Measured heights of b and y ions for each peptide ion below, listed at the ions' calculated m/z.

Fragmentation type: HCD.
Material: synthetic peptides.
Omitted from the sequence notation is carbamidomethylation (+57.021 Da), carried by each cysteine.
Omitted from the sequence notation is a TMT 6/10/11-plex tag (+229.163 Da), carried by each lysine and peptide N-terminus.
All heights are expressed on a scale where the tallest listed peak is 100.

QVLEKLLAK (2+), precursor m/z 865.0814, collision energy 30
358.229;42 (b1+)
376.276;100 (y1+)
447.313;49 (y2+)
457.297;42 (b2+)
515.873;29 (y5++)
560.397;36 (y3+)
570.381;32 (b3+)
636.936;13 (y7++)
641.929;24 (b7++)
673.481;36 (y4+)
677.447;30 (b8++)
686.471;24 (y8++)
699.424;35 (b4+)
1030.739;39 (y5+)
1056.682;31 (b5+)
1159.781;30 (y6+)
1169.766;42 (b6+)
1272.865;46 (y7+)
1282.850;54 (b7+)
1353.887;55 (b8+)
1371.934;36 (y8+)

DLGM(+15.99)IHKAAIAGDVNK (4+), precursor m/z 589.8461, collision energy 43
345.197;24 (b1+)
376.276;62 (y1+)
423.918;60 (b7+++)
447.597;58 (b8+++)
456.744;24 (b6++)
458.281;13 (b2+)
471.276;34 (b9+++)
490.319;100 (y2+)
508.971;4 (b10+++)
515.303;62 (b3+)
532.650;2 (b11+++)
589.387;39 (y3+)
589.999;5 (b13+++)
635.373;4 (b7++)
662.338;41 (b4+)
670.892;6 (b8++)
671.396;3 (y15+++)
704.414;9 (y4+)
706.410;6 (b9++)
722.948;8 (y10++)
761.435;28 (y5+)
775.422;18 (b5+)
791.477;3 (y11++)
832.473;25 (y6+)
884.495;2 (b13++)
945.557;5 (y7+)
1016.594;2 (y8+)
1087.631;3 (y9+)

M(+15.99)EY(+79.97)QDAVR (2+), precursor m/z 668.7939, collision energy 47
175.119;100 (y1+)
274.187;10 (y2+)
345.224;76 (y3+)
377.206;4 (b1+)
460.251;6 (y4+)
506.248;5 (b2+)
588.310;6 (y5+)
831.340;6 (y6+)
960.382;4 (y7+)

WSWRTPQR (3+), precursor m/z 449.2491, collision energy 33
175.119;100 (y1+)
200.619;22 (y3++)
251.143;8 (y4++)
303.178;10 (y2+)
329.193;4 (y5++)
400.230;96 (y3+)
416.250;25 (b1+)
422.233;11 (y6++)
423.235;69 (b4++)
465.749;24 (y7++)
473.758;45 (b5++)
501.278;68 (y4+)
503.282;68 (b2+)
522.285;6 (b6++)
586.314;79 (b7++)
689.361;14 (b3+)
930.490;2 (y7+)

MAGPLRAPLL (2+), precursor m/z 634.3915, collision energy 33
245.186;11 (y2+)
342.239;53 (y3+)
361.211;80 (b1+)
413.276;13 (y4+)
428.257;100 (b6++)
432.248;50 (b2+)
463.776;78 (b7++)
489.269;37 (b3+)
512.302;14 (b8++)
568.844;86 (b9++)
699.406;20 (b5+)
779.514;23 (y7+)
836.535;52 (y8+)
855.507;7 (b6+)
907.572;76 (y9+)

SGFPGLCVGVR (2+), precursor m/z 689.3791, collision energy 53
175.119;100 (y1+)
274.187;8 (y2+)
317.202;60 (b1+)
331.209;12 (y3+)
374.224;88 (b2+)
430.277;11 (y4+)
521.292;99 (b3+)
590.308;4 (y5+)
618.345;7 (b4+)
675.366;56 (b5+)
703.392;2 (y6+)
788.450;8 (b6+)
857.466;8 (y8+)
948.481;2 (b7+)

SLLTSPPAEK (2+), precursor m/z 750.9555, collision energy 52
317.202;100 (b1+)
376.276;15 (y1+)
430.286;45 (b2+)
505.318;6 (y2+)
543.370;15 (b3+)
576.355;4 (y3+)
644.418;3 (b4+)
673.408;8 (y4+)
770.461;3 (y5+)

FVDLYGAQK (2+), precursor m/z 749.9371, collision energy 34
376.276;32 (y1+)
377.239;50 (b1+)
476.307;27 (b2+)
504.334;18 (y2+)
575.371;14 (y3+)
591.334;100 (b3+)
632.393;41 (y4+)
704.418;27 (b4+)
795.456;27 (y5+)
867.481;18 (b5+)
908.540;41 (y6+)
924.503;9 (b6+)
995.540;9 (b7+)
1023.567;18 (y7+)
1122.636;14 (y8+)
1123.599;9 (b8+)

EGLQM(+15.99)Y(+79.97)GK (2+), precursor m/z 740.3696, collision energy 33
359.213;100 (b1+)
376.276;22 (y1+)
416.234;35 (b2+)
433.297;32 (y2+)
476.214;3 (y5++)
529.318;69 (b3+)
561.267;3 (y7++)
657.377;68 (b4+)
676.327;26 (y3+)
804.412;11 (b5+)
823.362;20 (y4+)
1047.442;4 (b6+)
1064.505;6 (y6+)
1104.463;5 (b7+)
1121.526;23 (y7+)

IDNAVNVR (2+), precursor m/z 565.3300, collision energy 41
175.119;100 (y1+)
274.187;9 (y2+)
343.254;14 (b1+)
388.230;7 (y3+)
458.281;36 (b2+)
487.299;5 (y4+)
558.336;8 (y5+)
572.324;45 (b3+)
643.361;76 (b4+)
672.379;60 (y6+)
742.430;30 (b5+)
787.406;22 (y7+)
856.473;34 (b6+)

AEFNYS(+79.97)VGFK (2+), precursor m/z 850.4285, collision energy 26
301.207;57 (b1+)
376.276;100 (y1+)
430.250;90 (b2+)
523.344;26 (y2+)
577.318;43 (b3+)
580.366;96 (y3+)
679.434;64 (y4+)
691.361;62 (b4+)
854.425;36 (b5+)

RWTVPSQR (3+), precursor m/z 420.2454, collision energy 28
175.119;29 (y1+)
193.639;13 (b1++)
244.135;24 (y4++)
286.679;2 (b2++)
303.178;4 (y2+)
337.203;14 (b3++)
386.271;6 (b1+)
386.737;20 (b4++)
390.210;15 (y3+)
435.263;6 (b5++)
478.779;17 (b6++)
487.262;100 (y4+)
542.809;12 (b7++)
586.331;8 (y5+)
673.398;4 (b3+)
687.378;7 (y6+)
772.467;5 (b4+)
873.458;6 (y7+)
956.552;2 (b6+)